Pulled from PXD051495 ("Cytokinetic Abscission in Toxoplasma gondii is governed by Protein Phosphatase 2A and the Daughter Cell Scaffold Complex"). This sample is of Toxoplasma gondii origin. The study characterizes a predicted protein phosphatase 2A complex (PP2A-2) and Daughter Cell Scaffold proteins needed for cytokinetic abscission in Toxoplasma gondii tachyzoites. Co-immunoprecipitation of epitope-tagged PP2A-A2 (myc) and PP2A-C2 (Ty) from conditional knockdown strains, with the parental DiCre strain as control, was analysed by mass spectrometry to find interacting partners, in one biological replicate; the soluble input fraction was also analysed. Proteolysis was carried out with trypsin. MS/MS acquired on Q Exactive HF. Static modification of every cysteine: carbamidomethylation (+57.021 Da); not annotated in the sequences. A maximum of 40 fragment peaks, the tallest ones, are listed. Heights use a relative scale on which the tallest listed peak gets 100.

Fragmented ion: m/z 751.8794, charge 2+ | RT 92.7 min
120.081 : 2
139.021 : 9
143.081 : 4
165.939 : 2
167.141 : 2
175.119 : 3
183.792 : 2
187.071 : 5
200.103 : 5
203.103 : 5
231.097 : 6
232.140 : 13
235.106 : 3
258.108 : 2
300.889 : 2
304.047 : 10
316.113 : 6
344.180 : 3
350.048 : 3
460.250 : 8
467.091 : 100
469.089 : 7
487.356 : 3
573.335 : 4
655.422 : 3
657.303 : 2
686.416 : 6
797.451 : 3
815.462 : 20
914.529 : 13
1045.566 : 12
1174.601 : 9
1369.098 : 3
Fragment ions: 175.119 (y1) | 232.140 (y2) | 460.250 (y4) | 573.335 (y5) | 686.416 (y6) | 815.462 (y7) | 914.529 (y8) | 1045.566 (y9) | 1174.601 (y10) | 143.081 (b2) | 200.103 (b3) | 797.451 (y7-H2O) | 258.108 (internal-AGE) | 316.113 (internal-GEE)
Possible identities:
  AAGEEMVELILDGR - confident, 99%
PTMs: none
Molecular formula: C63H107N17O23S
Intensity explained: 39%
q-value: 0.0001
Precursor neutral mass: 1501.744 Da